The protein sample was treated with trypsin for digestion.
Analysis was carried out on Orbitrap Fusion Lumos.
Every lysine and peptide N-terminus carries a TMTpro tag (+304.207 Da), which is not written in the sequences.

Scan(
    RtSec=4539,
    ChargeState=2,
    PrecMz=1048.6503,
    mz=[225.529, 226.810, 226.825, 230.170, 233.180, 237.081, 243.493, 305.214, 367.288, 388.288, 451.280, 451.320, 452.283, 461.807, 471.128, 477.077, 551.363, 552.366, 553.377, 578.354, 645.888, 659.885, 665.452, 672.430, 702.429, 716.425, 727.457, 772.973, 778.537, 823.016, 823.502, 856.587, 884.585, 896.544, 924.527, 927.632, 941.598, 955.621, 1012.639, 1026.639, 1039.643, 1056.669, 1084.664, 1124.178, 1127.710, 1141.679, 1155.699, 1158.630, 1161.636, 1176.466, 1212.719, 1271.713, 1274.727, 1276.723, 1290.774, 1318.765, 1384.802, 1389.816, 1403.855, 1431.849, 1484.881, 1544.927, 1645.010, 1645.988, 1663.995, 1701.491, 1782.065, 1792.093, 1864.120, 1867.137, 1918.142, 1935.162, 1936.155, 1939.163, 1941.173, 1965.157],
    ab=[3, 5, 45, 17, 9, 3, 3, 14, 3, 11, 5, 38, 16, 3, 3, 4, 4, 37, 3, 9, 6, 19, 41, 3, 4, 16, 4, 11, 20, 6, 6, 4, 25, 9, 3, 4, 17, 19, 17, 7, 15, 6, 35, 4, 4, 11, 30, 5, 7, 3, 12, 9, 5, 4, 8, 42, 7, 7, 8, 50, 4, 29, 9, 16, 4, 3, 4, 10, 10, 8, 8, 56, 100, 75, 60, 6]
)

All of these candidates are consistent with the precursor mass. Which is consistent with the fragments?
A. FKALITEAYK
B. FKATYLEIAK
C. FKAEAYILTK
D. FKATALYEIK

Selected: C, FKAEAYILTK.

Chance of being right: 0.99
Ion assignments: tag ion 305.21, y1 451.32, b1 452.28, y2 552.37, b5++ 578.35, b6++ 659.89, y3 665.45, b7++ 716.43, b8++ 772.97, y4 778.54, y9++ 823.02, b9++ 823.50, a2 856.59, b2 884.59, a3 927.63, y5 941.60, b3 955.62, y6 1012.64, parent-H2O++ 1039.64, a4 1056.67, b4 1084.66, a5 1127.71, y7 1141.68, b5 1155.70, y8 1212.72, a6 1290.77, b6 1318.77, a7 1403.86, b7 1431.85, b8 1544.93, y9 1645.01, b9 1645.99